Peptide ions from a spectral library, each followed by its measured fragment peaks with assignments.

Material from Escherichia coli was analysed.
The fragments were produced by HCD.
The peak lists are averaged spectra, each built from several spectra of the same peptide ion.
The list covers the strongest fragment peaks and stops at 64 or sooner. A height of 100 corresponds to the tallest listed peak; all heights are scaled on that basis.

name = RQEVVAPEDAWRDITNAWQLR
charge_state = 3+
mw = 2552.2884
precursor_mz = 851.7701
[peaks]
183.15 | 5%
213.09 | 6%
217.14 | 21%
219.08 | 6%
227.10 | 7%
244.17 | 9%
245.13 | 17%
247.08 | 17%
249.09 | 7%
259.08 | 10%
277.09 | 39%
304.13 | 5%
326.21 | 10%
334.11 | 8%
342.18 | 8%
360.16 | 12%
403.13 | 7%
424.16 | 48%
441.25 | 5%
455.27 | 10%
470.26 | 8%
472.29 | 6%
519.30 | 6%
543.32 | 5%
583.33 | 34%
638.36 | 10%
648.34 | 7%
653.41 | 6%
682.40 | 8%
683.40 | 10% b6
713.91 | 7%
765.41 | 43% y12^2+
776.88 | 6% b13^2+
781.47 | 33%
809.48 | 5%
822.92 | 8% y13^2+
827.44 | 100%
846.10 | 29% precursor-NH3^3+
856.52 | 5%
858.48 | 58%
887.45 | 7% y14^2+
888.47 | 7% y7
959.53 | 30%
976.50 | 9% b17^2+
1001.56 | 6% y8
1024.51 | 26% b9
1025.55 | 26%
1026.57 | 14%
1035.58 | 8%
1052.64 | 21%
1069.54 | 7% b18^2+
1070.55 | 8% y18^2+
1077.58 | 6%
1106.60 | 15%
1116.58 | 7% y9
1133.57 | 6% b19^2+
1176.62 | 5%
1190.60 | 8% y20-NH3^2+
1194.63 | 7%
1199.11 | 7% y20^2+
1278.74 | 49%
1280.72 | 22%
1281.67 | 10%
1426.81 | 7%
//
Probability correct: 99%